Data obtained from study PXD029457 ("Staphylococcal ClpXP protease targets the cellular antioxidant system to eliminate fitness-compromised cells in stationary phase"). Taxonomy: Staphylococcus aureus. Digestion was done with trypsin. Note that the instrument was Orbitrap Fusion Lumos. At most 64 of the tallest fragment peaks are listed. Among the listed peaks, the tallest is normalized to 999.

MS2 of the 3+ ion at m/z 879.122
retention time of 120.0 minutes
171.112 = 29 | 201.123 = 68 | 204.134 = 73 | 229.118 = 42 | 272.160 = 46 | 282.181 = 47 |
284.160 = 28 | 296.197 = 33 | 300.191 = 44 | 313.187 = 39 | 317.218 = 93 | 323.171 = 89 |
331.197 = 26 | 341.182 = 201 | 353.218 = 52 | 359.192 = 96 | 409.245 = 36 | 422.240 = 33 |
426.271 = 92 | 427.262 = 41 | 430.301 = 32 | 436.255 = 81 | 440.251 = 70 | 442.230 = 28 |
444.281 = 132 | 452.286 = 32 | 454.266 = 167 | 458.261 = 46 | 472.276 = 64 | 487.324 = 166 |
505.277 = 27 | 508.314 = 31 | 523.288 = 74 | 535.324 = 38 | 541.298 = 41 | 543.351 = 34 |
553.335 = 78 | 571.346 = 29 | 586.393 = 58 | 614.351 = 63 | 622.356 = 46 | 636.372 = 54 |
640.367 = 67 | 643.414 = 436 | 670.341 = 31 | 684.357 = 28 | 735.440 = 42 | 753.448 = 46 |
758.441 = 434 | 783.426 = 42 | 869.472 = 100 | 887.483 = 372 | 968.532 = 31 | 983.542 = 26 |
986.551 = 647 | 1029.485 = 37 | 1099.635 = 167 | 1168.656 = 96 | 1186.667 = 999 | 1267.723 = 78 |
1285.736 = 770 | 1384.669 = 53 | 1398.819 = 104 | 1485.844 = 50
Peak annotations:
y6 614.351
y10 1029.485
y15 1384.669
b2 +DI 229.118
y3-NH3 272.160
a2 201.123
a3 300.191
Sequence: DIVAESPDLVIVGGGIANADDPVEAAK
Probability correct: 0.60
Precursor neutral mass: 2634.344 Da